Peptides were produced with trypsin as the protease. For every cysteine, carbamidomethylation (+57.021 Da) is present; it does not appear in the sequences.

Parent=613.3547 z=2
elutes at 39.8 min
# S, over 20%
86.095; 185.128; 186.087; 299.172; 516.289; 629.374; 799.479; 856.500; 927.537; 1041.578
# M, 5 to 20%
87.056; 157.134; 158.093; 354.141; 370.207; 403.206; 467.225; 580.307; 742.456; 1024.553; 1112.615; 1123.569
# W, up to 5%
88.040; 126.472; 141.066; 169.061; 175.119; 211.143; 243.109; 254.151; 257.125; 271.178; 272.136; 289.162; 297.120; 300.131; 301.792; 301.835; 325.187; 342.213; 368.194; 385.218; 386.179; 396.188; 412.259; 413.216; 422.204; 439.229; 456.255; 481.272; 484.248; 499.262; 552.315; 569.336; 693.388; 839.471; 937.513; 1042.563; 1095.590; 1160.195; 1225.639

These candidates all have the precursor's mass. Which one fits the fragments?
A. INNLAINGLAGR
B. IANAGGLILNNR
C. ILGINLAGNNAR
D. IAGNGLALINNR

(B)

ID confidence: 99%
Marked peaks: y1+ at 175.119, y2+ at 289.162, y3+ at 403.206, y4+ at 516.289, y5+ at 629.374, y6+ at 742.456, y7+ at 799.479, y8+ at 856.500, y9+ at 927.537, y10+ at 1041.578, y11+ at 1112.615, b2+ at 185.128, b3+ at 299.172, b4+ at 370.207, b6+ at 484.248, y1-NH3+ at 158.093, y2-NH3+ at 272.136, y3-NH3+ at 386.179, y4-NH3+ at 499.262, y8-NH3+ at 839.471, y10-NH3+ at 1024.553, y11-NH3+ at 1095.590, b6-NH3+ at 467.225, b7-NH3+ at 580.307, b8-NH3+ at 693.388, a2+ at 157.134, a3+ at 271.178, a4+ at 342.213, a6+ at 456.255, int AN at 186.087, int NAG at 243.109, int ANA at 257.125, int NAGG at 300.131, imm. L/I at 86.095, imm. N at 87.056